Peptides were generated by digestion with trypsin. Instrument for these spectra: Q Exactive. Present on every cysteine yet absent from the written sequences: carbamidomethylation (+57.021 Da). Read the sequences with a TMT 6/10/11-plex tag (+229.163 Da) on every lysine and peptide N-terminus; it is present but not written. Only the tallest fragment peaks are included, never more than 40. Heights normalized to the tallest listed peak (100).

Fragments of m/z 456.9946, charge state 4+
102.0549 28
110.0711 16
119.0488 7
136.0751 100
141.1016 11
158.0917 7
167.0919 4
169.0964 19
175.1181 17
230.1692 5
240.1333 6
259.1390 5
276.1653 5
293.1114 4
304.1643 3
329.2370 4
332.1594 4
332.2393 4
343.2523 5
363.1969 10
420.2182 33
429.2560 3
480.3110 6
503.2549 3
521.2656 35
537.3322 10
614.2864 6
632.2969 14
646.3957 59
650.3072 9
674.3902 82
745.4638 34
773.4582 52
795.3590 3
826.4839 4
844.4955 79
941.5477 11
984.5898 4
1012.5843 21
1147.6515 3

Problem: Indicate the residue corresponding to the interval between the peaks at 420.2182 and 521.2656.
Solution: A gap of 101.0474 fits threonine (T), residue mass 101.0477.

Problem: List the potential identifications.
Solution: LHGHVAPAYETGSTR
How sure: 99%
Alternative assignments: none in contention

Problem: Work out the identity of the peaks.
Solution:
175.1181: y1 +R
276.1653: y2 +T
363.1969: y3 +S
420.2182: y4 +G
521.2656: y5 +T
650.3072: y6 +E
343.2523: b1 +L
480.3110: b2 +H
537.3322: b3 +G
674.3902: b4 +H
773.4582: b5 +V
844.4955: b6 +A
941.5477: b7 +P
1012.5843: b8 +A
158.0917: y1-NH3
259.1390: y2-NH3
503.2549: y5-H2O
632.2969: y6-H2O
795.3590: y7-H2O
826.4839: b6-H2O
646.3957: a4
745.4638: a5
984.5898: a8
141.1016: int. AP-CO
169.0964: int. AP
240.1333: int. APA
293.1114: int. YE
332.1594: int. PAY
102.0549: imm(E)
110.0711: imm(H)
136.0751: imm(Y)
230.1692: intact tag

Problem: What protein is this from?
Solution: Choline/carnitine acyltransferase domain-containing protein (NEMVEDRAFT_v1g416, A7T6K7), residues 381 to 395.

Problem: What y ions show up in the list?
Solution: y1, y2, y3, y4, y5 and y6.

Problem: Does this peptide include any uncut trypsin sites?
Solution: No missed sites.